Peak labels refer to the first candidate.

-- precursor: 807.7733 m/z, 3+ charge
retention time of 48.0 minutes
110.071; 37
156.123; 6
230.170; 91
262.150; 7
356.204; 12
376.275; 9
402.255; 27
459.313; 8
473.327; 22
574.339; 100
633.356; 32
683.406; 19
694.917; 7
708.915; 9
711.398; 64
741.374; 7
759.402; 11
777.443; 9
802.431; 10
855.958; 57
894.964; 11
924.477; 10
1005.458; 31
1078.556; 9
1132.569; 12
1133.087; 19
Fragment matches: 376.275 -> y1 | 473.327 -> y2 | 633.356 -> y3 | 1005.458 -> y6 | 855.958 -> y11²⁺ | 924.477 -> y12²⁺ | 459.313 -> b2 | 574.339 -> b3 | 711.398 -> b4 | 356.204 -> b4²⁺ | 708.915 -> b9²⁺ | 894.964 -> b12²⁺ | 683.406 -> a4 | 110.071 -> imm H | 230.170 -> intact tag
ID: K(tmt)TDHPPGPK(tmt)PC(cam)DC(cam)PK(tmt) (confidence 0.85); or (tmt)-KTDHPPGPK(tmt)PC(cam)DC(cam)PK(tmt) (confidence 0.10)
Modifications: a TMT 6/10/11-plex tag on K1, a TMT 6/10/11-plex tag on K9, carbamidomethylation on C11, carbamidomethylation on C13 and a TMT 6/10/11-plex tag on K15; Molecular formula: C97[13C]12H176N25[15N]3O29S2; Bond coverage: 7 of 14; Order not shown by the fragments: K1-T2, P5-K9, P10-D12

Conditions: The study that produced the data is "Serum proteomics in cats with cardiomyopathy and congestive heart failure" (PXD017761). This sample is of Felis catus origin. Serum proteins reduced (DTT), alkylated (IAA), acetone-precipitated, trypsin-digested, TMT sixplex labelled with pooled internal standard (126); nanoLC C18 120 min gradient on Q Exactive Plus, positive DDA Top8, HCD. Experimental condition: material: serum. Digested with trypsin.